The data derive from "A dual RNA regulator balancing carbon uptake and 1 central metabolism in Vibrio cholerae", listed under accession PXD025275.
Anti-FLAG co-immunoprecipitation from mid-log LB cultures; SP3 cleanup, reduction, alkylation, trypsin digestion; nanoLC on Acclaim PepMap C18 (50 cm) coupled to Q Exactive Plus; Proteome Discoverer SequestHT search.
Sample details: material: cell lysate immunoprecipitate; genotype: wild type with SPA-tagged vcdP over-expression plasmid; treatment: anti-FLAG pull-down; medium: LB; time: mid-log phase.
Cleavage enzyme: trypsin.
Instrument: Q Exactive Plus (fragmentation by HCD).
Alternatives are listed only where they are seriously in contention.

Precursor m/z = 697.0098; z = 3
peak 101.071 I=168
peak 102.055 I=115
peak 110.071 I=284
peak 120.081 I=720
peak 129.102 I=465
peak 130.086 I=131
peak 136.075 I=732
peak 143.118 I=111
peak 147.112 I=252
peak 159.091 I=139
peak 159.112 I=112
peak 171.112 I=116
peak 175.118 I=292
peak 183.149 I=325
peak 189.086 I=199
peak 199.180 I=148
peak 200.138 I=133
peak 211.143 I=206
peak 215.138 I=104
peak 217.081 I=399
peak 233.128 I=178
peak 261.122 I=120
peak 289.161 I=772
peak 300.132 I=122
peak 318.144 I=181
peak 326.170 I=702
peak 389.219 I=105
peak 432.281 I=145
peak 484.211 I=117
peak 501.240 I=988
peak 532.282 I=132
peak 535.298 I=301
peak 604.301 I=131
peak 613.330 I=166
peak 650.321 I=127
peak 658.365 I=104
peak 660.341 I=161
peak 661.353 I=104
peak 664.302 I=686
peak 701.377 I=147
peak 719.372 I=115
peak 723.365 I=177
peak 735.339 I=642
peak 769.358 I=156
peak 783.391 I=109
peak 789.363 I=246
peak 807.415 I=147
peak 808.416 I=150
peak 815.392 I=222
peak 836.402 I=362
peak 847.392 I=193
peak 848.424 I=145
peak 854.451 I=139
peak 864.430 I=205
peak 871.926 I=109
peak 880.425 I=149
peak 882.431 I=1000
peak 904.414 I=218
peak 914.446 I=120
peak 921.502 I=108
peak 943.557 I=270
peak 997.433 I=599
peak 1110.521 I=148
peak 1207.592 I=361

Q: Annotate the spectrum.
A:
175.118,y1
289.161,y2
501.240,y4
664.302,y5
735.339,y6
997.433,y8
1110.521,y9
535.298,b5
719.372,b7
882.431,b8
1207.592,b11
604.301,b11++
484.211,y4-NH3
769.358,y13-NH3++
701.377,b7-H2O
864.430,b8-H2O
199.180,a2
854.451,a8
143.118,internal LG-CO
171.112,internal LG
183.149,internal PL-CO
211.143,internal PL
233.128,internal YP-CO
261.122,internal YP
326.170,internal PLD
110.071,Imm-H
120.081,Imm-F
136.075,Imm-Y

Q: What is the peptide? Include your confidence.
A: {"ILGHNPSYPLDFAYPDNR": "99%"}